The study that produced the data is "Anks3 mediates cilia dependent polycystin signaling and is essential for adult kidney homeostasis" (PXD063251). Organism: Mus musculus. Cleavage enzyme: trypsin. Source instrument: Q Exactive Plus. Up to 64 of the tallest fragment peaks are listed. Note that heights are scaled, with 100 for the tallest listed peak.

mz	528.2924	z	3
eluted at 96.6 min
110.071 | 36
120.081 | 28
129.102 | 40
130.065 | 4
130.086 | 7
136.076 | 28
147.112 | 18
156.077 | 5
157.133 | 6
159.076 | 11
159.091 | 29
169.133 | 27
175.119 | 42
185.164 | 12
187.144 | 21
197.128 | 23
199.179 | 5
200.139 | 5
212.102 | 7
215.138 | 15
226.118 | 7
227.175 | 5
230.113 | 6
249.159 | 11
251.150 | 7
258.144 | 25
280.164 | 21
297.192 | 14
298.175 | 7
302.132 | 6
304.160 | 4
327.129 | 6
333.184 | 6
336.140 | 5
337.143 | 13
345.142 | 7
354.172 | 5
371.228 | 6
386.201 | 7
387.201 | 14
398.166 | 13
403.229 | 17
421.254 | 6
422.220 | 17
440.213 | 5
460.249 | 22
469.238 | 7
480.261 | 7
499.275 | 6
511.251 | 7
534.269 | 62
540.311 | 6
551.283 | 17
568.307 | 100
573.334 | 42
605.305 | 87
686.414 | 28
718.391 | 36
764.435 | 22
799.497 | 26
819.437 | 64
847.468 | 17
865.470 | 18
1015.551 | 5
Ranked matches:
  KNEPVPVTLAMVER, 99%
Theoretical neutral mass: 1581.8549 Da; Matched intensity: 55%; Species: Mus musculus; Precursor neutral mass: 1581.855 Da
Ion assignments:
mz,ion
175.119,y1
304.160,y2
403.229,y3
534.269,y4
605.305,y5
718.391,y6
819.437,y7
1015.551,y9
469.238,b4
568.307,b5
333.184,b6²⁺
764.435,b7
865.470,b8
386.201,y3-NH3
499.275,y9-H2O²⁺
226.118,b2-NH3
354.172,b3-H2O
551.283,b5-NH3
847.468,b8-H2O
540.311,a5
169.133,int. PV-CO
187.144,int. TL-CO
197.128,int. PV
215.138,int. TL
280.164,int. PVT-H2O
298.175,int. PVT
440.213,int. NEPV